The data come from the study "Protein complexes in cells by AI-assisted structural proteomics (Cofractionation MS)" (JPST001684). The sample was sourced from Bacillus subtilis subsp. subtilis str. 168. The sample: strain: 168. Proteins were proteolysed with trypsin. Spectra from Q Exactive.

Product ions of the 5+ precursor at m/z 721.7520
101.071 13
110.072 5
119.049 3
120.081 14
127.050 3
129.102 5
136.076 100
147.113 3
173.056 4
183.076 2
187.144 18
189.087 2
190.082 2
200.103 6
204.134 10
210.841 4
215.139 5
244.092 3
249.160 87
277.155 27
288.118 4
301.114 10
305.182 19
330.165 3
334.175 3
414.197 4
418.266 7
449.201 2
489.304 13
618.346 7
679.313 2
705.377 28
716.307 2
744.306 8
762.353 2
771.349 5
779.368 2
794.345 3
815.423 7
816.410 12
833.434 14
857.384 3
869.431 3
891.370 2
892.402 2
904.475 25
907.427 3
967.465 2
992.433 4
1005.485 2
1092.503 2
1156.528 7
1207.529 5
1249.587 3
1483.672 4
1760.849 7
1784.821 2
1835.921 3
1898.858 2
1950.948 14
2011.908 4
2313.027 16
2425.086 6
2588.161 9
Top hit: YLGDQIDIHAGGQDLTFPHHENEIAQSEALTGK [very likely, 90%]
Molecular formula: C157H238N44O54
Monoisotopic mass: 3603.7230 Da
Precursor error: +0.2 ppm
Explained intensity: 81%
Source protein: Cysteine--tRNA ligase (cysS, Q06752)
Peak identities: 101.071 -> immonium Q; 110.072 -> immonium H; 120.081 -> immonium F; 129.102 -> y1-H2O; 136.076 -> immonium Y; 147.113 -> y1; 173.056 -> GD internal; 187.144 -> LT-CO internal; 200.103 -> AQ internal; 204.134 -> y2; 215.139 -> LT internal; 244.092 -> DQ internal; 249.160 -> a2; 277.155 -> b2; 288.118 -> SEA internal; 301.114 -> GDQ internal; 305.182 -> y3; 330.165 -> DLT internal; 334.175 -> b3; 414.197 -> LGDQ internal; 418.266 -> y4; 449.201 -> b4; 489.304 -> y5; 618.346 -> y6; 705.377 -> y7; 744.306 -> PHHENE internal; 815.423 -> y8-H2O; 816.410 -> y8-NH3; 833.434 -> y8; 904.475 -> y9; 967.465 -> b26+++; 1483.672 -> b14; 1760.849 -> y16; 2588.161 -> b23